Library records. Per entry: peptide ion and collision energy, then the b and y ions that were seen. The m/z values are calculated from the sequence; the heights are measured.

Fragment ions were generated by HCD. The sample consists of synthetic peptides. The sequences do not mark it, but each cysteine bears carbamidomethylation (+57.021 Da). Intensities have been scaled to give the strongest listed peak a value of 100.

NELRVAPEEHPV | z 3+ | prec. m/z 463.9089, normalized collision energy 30
• 118.086|9 y1
• 215.139|88 y2
• 244.093|15 b2
• 257.143|14 b4 2+
• 306.677|8 b5 2+
• 342.195|3 b6 2+
• 352.198|12 y3
• 354.172|87 y6 2+
• 389.690|3 y7 2+
• 455.243|3 b8 2+
• 481.241|16 y4
• 513.278|18 b4
• 517.275|10 y9 2+
• 573.817|54 y10 2+
• 588.294|1 b10 2+
• 610.283|19 y5
• 612.346|21 b5
• 638.338|45 y11 2+
• 683.383|20 b6
• 707.336|100 y6
• 778.373|4 y7
• 877.441|1 y8
• 1038.521|3 b9

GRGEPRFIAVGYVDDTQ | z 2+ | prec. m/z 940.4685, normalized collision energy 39
• 147.076|49 y1
• 214.130|23 b2
• 248.124|31 y2
• 271.151|9 b3
• 363.151|2 y3
• 400.194|100 b4
• 457.254|8 b8 2+
• 478.178|2 y4
• 492.772|17 b9 2+
• 542.307|9 b10 2+
• 570.817|23 b11 2+
• 577.246|2 y5
• 652.349|25 b12 2+
• 653.348|4 b6
• 701.883|7 b13 2+
• 759.397|90 b14 2+
• 816.910|96 b15 2+
• 867.434|3 b16 2+
• 913.500|3 b8
• 984.537|2 b9
• 1140.627|4 b11
• 1303.691|3 b12
• 1402.759|2 b13
• 1480.743|19 y13
• 1666.807|2 y15

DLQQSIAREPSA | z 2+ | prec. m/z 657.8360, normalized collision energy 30
• 177.087|16 y2
• 229.118|45 b2
• 274.140|73 y3
• 357.177|43 b3
• 403.182|12 y4
• 456.749|4 b8 2+
• 485.235|14 b4
• 543.781|4 y10 2+
• 559.283|49 y5
• 572.267|14 b5
• 613.312|12 b11 2+
• 630.321|98 y6
• 743.405|57 y7
• 830.437|100 y8
• 912.490|18 b8
• 958.495|73 y9
• 1041.532|45 b9
• 1086.554|10 y10

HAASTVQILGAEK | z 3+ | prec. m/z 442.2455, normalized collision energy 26
• 147.113|9 y1
• 209.103|17 b2
• 259.153|9 y5 2+
• 276.155|11 y2
• 280.140|12 b3
• 284.148|14 b6 2+
• 315.695|4 y6 2+
• 347.193|8 y3
• 348.177|15 b7 2+
• 367.172|6 b4
• 379.724|6 y7 2+
• 404.214|96 y4
• 404.719|8 b8 2+
• 468.220|96 b5
• 517.298|100 y5
• 567.289|51 b6
• 594.335|2 y12 2+
• 630.382|89 y6
• 695.347|60 b7
• 758.441|66 y7
• 808.431|16 b8
• 857.509|1 y8

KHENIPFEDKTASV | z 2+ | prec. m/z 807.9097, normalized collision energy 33
• 118.086|3 y1
• 205.118|24 y2
• 266.161|43 b2
• 377.203|24 y4
• 395.204|17 b3
• 505.298|20 y5
• 509.247|14 b4
• 619.812|8 b10 2+
• 620.325|14 y6
• 622.331|100 b5
• 670.336|22 b11 2+
• 705.854|18 b12 2+
• 743.862|20 y13 2+
• 749.368|21 y7
• 866.452|9 b7
• 896.436|5 y8
• 993.489|53 y9
• 995.495|14 b8
• 1110.521|14 b9
• 1220.616|5 y11
• 1238.616|9 b10
• 1349.658|5 y12

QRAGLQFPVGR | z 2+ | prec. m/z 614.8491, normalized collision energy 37
• 175.119|100 y1
• 232.140|17 y2
• 285.167|23 b2
• 327.688|14 b6 2+
• 401.222|10 b7 2+
• 428.262|61 y4
• 526.310|11 b5
• 550.820|11 y10 2+
• 575.330|43 y5
• 654.368|39 b6
• 703.389|31 y6
• 801.437|68 b7
• 816.473|11 y7
• 873.494|49 y8
• 944.531|94 y9
• 1054.579|27 b10

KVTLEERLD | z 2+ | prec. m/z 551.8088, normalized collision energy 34
• 134.045|24 y1
• 228.171|17 b2
• 247.129|5 y2
• 329.218|3 b3
• 403.230|8 y3
• 428.748|5 b7 2+
• 485.290|3 b8 2+
• 532.273|19 y4
• 661.315|20 y5
• 774.399|19 y6
• 856.489|3 b7
• 875.447|100 y7
• 974.515|34 y8

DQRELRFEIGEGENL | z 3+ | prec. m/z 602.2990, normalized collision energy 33
• 132.102|51 y1
• 244.093|10 b2
• 246.145|21 y2
• 399.714|5 b6 2+
• 473.249|3 b7 2+
• 529.237|7 b4
• 537.770|33 b8 2+
• 594.312|20 b9 2+
• 622.823|31 b10 2+
• 642.321|1 b5
• 687.344|66 b11 2+
• 715.855|64 b12 2+
• 780.376|100 b13 2+
• 837.398|41 b14 2+

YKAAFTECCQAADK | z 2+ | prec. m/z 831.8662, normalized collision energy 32
• 147.113|17 y1
• 262.140|33 y2
• 292.166|82 b2
• 333.177|22 y3
• 363.203|51 b3
• 404.214|28 y4
• 434.240|25 b4
• 532.273|10 y5
• 581.308|20 b5
• 682.356|7 b6
• 692.303|23 y6
• 750.334|45 y13 2+
• 811.398|8 b7
• 852.334|47 y7
• 971.429|4 b8
• 981.376|48 y8
• 1082.424|93 y9
• 1229.493|85 y10
• 1300.530|65 y11
• 1371.567|100 y12
• 1401.593|3 b12
• 1516.620|7 b13

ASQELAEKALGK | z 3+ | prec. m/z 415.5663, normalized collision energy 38
• 147.113|38 y1
• 159.076|33 b2
• 204.134|100 y2
• 258.679|3 y5 2+
• 287.135|2 b3
• 317.218|56 y3
• 323.200|3 y6 2+
• 358.719|19 y7 2+
• 388.255|79 y4
• 415.261|12 y8 2+
• 416.178|4 b4
• 479.782|1 y9 2+
• 516.350|51 y5
• 529.262|2 b5
• 645.393|38 y6
• 716.430|62 y7
• 829.514|20 y8
• 857.436|2 b8
• 958.557|9 y9

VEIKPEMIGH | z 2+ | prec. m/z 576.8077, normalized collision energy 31
• 156.077|65 y1
• 213.098|41 y2
• 229.118|66 b2
• 326.182|9 y3
• 342.163|6 y6 2+
• 342.202|10 b3
• 406.210|16 y7 2+
• 414.220|2 b7 2+
• 457.223|8 y4
• 462.752|21 y8 2+
• 470.297|2 b4
• 527.273|12 y9 2+
• 586.265|4 y5
• 683.318|100 y6
• 696.393|3 b6
• 811.413|23 y7
• 827.433|4 b7
• 924.497|19 y8
• 940.517|7 b8
• 997.539|11 b9
• 1053.540|4 y9